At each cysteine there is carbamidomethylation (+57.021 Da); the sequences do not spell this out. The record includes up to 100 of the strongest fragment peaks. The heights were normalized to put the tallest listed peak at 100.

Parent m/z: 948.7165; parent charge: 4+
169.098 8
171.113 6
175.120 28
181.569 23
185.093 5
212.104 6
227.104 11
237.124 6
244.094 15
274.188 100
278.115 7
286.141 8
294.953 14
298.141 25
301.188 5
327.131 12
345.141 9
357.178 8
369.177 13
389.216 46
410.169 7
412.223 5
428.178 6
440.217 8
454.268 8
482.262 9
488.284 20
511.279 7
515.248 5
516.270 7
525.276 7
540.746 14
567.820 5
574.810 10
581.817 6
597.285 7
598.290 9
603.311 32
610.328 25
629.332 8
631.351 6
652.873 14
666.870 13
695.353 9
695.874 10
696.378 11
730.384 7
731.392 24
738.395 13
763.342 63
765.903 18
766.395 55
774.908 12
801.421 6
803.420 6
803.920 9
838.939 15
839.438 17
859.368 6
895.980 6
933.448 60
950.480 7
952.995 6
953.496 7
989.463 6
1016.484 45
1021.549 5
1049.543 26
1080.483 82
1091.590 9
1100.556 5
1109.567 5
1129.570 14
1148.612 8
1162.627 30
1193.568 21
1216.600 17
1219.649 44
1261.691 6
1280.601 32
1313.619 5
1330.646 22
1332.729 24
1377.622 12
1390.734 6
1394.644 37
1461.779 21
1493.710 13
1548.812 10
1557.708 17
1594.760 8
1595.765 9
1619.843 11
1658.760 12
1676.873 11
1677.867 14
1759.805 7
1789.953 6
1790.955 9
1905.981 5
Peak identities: {"169.098": "b2", "171.113": "internal-LG", "175.120": "y1", "185.093": "internal-PS", "227.104": "internal-PE", "244.094": "internal-DQ", "274.188": "y2", "278.115": "internal-YN", "286.141": "internal-GID", "298.141": "b3", "327.131": "internal-DQT-H2O", "345.141": "internal-DQT", "357.178": "internal-IDQ", "369.177": "b4", "389.216": "y3", "454.268": "a5", "482.262": "b5", "488.284": "y4", "516.270": "b10-H2O 2+", "525.276": "b10 2+", "540.746": "y8 2+", "581.817": "b11 2+", "597.285": "y9 2+", "603.311": "y5", "610.328": "b12 2+", "629.332": "b6", "666.870": "b13 2+", "695.353": "internal-PEALFH", "731.392": "b14 2+", "738.395": "a7", "763.342": "y6", "765.903": "b15-H2O 2+", "766.395": "b7", "774.908": "b15 2+", "801.421": "b16-H2O 2+", "838.939": "b17 2+", "839.438": "b17 2+ isotope", "933.448": "y7", "950.480": "b9", "952.995": "b19 2+", "953.496": "b19 2+ isotope", "1016.484": "y8-CH4SO", "1021.549": "a10", "1049.543": "b10", "1080.483": "y8", "1109.567": "b22-NH3 2+", "1129.570": "y9-CH4SO", "1162.627": "b11", "1193.568": "y9", "1216.600": "y10-CH4SO", "1219.649": "b12", "1280.601": "y10", "1330.646": "y11-CH4SO", "1332.729": "b13", "1377.622": "y11-NH3", "1394.644": "y11", "1461.779": "b14", "1493.710": "y12-CH4SO", "1548.812": "b15", "1557.708": "y12", "1594.760": "y13-CH4SO", "1595.765": "y13-CH4SO isotope", "1619.843": "b16", "1658.760": "y13", "1676.873": "b17", "1677.867": "b17 isotope", "1759.805": "y14", "1789.953": "b18", "1790.955": "b18 isotope"}
Rank 1: APEALFHPSVLGLESAGIDQTTYNSIM[Oxidation]K[Acetyl]CDVDVR - high
PTMs: oxidation on M27 and acetylation on K28; Formula: C164H259N43O56S2; Theoretical neutral mass: 3790.8182 Da; Precursor error: +4.9 ppm; Explained intensity: 85%; Cleavages seen: 31 of 33; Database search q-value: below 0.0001; Protein match: Actin (ACT1, P60010); Residues: 257-290; Measured neutral mass: 3790.837 Da; Residues the ladder does not order: A1-P2, P8-S9

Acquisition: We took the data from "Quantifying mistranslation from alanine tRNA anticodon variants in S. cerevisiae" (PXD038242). The sample material stems from Saccharomyces cerevisiae. The study measures how much alanine is wrongly incorporated into yeast proteins when cells express one of 57 alanine tRNAs with altered anticodons. Each strain carries a single-copy plasmid with one tRNA variant under doxycycline induction, and the proteome is analysed by LC-MS/MS to detect substitutions of the codon-specified amino acid by alanine. Recorded for this sample: material: cells; medium: medium lacking leucine and uracil. The digesting enzyme was trypsin. The fragmentation method was HCD, and the measurements were made on Orbitrap Eclipse.